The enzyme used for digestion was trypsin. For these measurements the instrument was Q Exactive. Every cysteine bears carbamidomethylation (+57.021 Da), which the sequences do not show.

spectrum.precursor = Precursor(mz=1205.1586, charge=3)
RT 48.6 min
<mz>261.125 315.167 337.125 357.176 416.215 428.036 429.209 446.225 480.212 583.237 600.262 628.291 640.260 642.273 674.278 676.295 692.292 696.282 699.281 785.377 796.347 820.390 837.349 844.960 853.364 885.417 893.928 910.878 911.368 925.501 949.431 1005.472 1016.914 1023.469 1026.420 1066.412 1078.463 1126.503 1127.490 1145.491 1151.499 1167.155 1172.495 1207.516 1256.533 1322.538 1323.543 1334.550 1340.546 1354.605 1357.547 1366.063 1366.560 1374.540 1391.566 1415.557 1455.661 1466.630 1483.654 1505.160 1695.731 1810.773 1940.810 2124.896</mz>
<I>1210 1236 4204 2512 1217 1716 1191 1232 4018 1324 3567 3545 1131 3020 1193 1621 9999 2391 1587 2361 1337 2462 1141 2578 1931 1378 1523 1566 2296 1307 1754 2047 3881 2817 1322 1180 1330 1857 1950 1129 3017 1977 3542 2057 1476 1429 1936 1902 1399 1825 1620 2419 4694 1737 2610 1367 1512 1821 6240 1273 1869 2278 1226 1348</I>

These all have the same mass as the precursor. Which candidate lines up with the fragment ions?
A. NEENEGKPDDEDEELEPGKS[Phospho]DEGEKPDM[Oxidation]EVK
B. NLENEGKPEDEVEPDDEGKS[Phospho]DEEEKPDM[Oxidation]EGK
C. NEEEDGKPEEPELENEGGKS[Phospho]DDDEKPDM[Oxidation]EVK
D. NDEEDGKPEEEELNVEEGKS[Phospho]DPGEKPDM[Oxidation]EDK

Answer: B, NLENEGKPEDEVEPDDEGKS[Phospho]DEEEKPDM[Oxidation]EGK. Ion types: b and y; matched: 0 for A, 16 for B, 1 for C and 0 for D.

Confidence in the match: 0.99
Matched peaks:
y4+ 480.212
y6+ +PD 692.292
y7+ +K 820.390
y8+ +E 949.431
y9+ +E 1078.463
y10+ +E 1207.516
y11+ +D 1322.538
b3+ +NLE 357.176
b5+ +NE 600.262
b7+ +GK 785.377
b10+ +PED 1126.503
b12+ +EV 1354.605
b13+ +E 1483.654
b15+ +PD 1695.731
b16+ +D 1810.773
b19+ +EGK 2124.896
y3-H2O+ 315.167
y4-CH4SO+ 416.215
y6-CH4SO+ 628.291
y6-H2O+ 674.278
y12-H3PO4+ 1391.566
y12-H3PO4++ 696.282
y15-H3PO4++ 853.364
y16-H3PO4++ 910.878
y18-H3PO4++ 1016.914
y24-H3PO4++ 1366.063
b5-NH3+ 583.237
b6-NH3+ 640.260
b13-NH3+ 1466.630
a13+ 1455.661
p-H3PO4+++ 1172.495
internal NEGK 429.209
internal PDDEGK 642.273
internal PEDEVE 699.281
y11+ M+1 1323.543
y24-H3PO4++ M+1 1366.560